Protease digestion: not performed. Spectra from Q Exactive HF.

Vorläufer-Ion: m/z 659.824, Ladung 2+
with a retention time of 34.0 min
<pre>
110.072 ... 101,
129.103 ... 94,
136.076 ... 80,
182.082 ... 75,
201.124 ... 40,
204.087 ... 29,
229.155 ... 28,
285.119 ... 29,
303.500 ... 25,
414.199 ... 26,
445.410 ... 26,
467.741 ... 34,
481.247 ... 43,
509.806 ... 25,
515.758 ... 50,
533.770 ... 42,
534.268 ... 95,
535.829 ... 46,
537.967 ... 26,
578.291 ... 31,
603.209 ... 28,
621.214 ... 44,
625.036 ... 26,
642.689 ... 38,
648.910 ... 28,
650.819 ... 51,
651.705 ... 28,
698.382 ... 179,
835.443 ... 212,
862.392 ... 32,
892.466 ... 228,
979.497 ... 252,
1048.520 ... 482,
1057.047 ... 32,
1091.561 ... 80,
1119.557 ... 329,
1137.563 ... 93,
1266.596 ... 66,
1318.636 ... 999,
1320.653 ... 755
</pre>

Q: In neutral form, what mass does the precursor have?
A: The neutral mass is 1317.633 Da, from (m/z − 1.00728) × 2.

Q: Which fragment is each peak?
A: 182.08: y1 +Y, 698.38: b6, 835.44: b7 +H, 892.47: b8 +G, 979.50: b9 +S, 533.77: b10^2 +S, 1137.56: b11 +A, 481.25: b9-18^2, 1048.52: b10-18, 1119.56: b11-18, 650.82: p-18^2, 1318.64: p, 110.07: immonium H, 136.08: immonium Y

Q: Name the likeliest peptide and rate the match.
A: RVAELEHGSSAY - 0.99

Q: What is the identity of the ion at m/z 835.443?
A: m/z 835.443 is identified as b7, representing the first 7 residues (RVAELEH), charge 1+.

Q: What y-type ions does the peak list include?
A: y1.

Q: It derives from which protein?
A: Neuronal pentraxin receptor (NPTXR, O95502), residues 277 to 288.

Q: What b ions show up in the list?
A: b6, b7, b8, b9, b10 and b11.